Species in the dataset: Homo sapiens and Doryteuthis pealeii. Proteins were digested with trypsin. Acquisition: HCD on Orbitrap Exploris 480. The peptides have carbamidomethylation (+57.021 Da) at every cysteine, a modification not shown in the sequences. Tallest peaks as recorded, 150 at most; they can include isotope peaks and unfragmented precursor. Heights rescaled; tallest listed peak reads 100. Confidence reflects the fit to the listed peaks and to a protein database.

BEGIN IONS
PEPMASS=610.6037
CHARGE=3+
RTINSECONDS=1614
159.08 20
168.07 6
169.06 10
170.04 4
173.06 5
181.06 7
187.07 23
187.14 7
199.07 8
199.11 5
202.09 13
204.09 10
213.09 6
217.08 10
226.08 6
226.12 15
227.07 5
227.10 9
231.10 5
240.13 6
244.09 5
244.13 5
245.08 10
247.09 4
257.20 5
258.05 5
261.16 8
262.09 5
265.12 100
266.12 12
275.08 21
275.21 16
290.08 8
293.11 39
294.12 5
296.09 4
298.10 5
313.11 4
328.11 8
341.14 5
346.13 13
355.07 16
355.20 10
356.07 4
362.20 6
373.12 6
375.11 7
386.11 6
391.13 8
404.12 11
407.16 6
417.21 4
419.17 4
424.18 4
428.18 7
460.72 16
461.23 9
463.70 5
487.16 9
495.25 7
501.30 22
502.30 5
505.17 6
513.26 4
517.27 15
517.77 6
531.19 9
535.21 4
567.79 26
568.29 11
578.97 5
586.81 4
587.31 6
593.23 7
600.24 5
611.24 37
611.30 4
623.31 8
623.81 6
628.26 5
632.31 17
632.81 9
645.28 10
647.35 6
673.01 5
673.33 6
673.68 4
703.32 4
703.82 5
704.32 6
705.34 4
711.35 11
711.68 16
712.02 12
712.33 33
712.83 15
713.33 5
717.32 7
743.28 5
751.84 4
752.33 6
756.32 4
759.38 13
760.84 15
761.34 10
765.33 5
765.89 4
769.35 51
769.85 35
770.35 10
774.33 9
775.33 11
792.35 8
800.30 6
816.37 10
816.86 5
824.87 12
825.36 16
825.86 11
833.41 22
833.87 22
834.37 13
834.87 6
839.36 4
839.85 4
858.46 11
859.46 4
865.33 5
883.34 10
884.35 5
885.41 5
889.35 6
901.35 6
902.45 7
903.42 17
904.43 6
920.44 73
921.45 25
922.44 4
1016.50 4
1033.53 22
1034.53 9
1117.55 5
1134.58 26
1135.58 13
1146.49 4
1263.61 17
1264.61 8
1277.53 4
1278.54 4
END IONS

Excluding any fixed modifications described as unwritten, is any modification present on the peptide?
Negative.

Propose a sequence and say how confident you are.
YENCETISGERETNK (confident)

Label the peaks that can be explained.
261.16: y(2) | 362.20: y(3) | 647.35: y(5) | 833.41: y(7) | 417.21: y(7) 2+ | 920.44: y(8) | 460.72: y(8) 2+ | 1033.53: y(9) | 517.27: y(9) 2+ | 1134.58: y(10) | 567.79: y(10) 2+ | 1263.61: y(11) | 632.31: y(11) 2+ | 712.33: y(12) 2+ | 769.35: y(13) 2+ | 833.87: y(14) 2+ | 293.11: b(2) | 407.16: b(3) | 244.13: y(2)-NH3 | 903.42: y(8)-NH3 | 1016.50: y(9)-NH3 | 1117.55: y(10)-NH3 | 623.31: y(11)-H2O 2+ | 703.32: y(12)-H2O 2+ | 760.84: y(13)-NH3 2+ | 824.87: y(14)-H2O 2+ | 825.36: y(14)-NH3 2+ | 265.12: a(2) | 159.08: internal-GE-CO | 169.06: internal-GE-H2O | 187.07: internal-GE | 213.09: internal-ET-H2O | 226.08: internal-EN-H2O | 231.10: internal-ET | 244.09: internal-EN | 247.09: internal-NC-CO | 262.09: internal-CE-CO | 275.08: internal-NC | 290.08: internal-CE | 373.12: internal-CET-H2O | 386.11: internal-ENC-H2O | 391.13: internal-CET | 404.12: internal-ENC | 505.17: internal-NCET | 266.12: a(2) isotope | 294.12: b(2) isotope | 461.23: y(8) 2+ isotope | 517.77: y(9) 2+ isotope | 568.29: y(10) 2+ isotope | 623.81: y(11)-H2O 2+ isotope | 632.81: y(11) 2+ isotope | 703.82: y(12)-H2O 2+ isotope | 704.32: y(12)-H2O 2+ 2nd isotope | 712.83: y(12) 2+ isotope | 713.33: y(12) 2+ 2nd isotope | 761.34: y(13)-NH3 2+ isotope | 769.85: y(13) 2+ isotope | 770.35: y(13) 2+ 2nd isotope | 825.86: y(14)-NH3 2+ isotope | 834.37: y(14) 2+ isotope | 834.87: y(14) 2+ 2nd isotope | 904.43: y(8)-NH3 isotope | 921.45: y(8) isotope | 922.44: y(8) 2nd isotope | 1034.53: y(9) isotope | 1135.58: y(10) isotope | 1264.61: y(11) isotope

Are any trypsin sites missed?
After R11; 1 in total.

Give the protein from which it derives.
Na+/K+ ATPase beta subunit (A4LAB0, Doryteuthis pealeii), residues 138 to 152.